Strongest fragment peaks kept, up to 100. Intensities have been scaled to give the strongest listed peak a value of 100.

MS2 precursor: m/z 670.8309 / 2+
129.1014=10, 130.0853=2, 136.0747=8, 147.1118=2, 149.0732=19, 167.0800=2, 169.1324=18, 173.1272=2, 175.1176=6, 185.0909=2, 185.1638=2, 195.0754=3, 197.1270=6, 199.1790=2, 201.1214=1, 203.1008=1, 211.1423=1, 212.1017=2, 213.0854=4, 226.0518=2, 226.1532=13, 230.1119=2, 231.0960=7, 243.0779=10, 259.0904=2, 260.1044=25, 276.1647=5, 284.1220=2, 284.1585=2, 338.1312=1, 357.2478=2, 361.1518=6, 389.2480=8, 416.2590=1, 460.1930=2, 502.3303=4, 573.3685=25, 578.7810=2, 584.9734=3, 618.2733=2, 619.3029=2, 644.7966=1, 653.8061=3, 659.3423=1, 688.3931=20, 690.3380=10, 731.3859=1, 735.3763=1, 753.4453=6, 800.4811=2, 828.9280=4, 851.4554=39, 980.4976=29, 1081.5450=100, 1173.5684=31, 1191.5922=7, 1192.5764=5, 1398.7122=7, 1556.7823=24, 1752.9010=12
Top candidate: MQTEYDALITR, very strong, 99%
Modifications: none; Molecular formula: C57H93N15O20S; Intensity explained: 60%; Bond coverage: 9 of 10; Residues the ladder does not order: M1-Q2
Peak annotations: Imm-Y 136.07, y1 175.12, int. TE-CO 203.10, int. QT-H2O 212.10, int. TE-H2O 213.09, int. QT 230.11, int. TE 231.10, b2-NH3 243.08, b2 260.10, y2 276.16, b3 361.15, y3 389.25, y4 502.33, y5 573.37, y6 688.39, y7 851.46, y8 980.50, y9 1081.55, y10-H2O 1191.59, y10-NH3 1192.58

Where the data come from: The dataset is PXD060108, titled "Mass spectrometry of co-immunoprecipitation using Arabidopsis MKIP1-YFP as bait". Origin (species): Arabidopsis thaliana. Recorded for this sample: strain: Col-0; extract: anti-YFP co-immunoprecipitate. The proteins were cleaved with trypsin. Mass spectrometer used: Q Exactive. Fragment peaks have been charge-reduced to 1+ wherever their charge could be determined.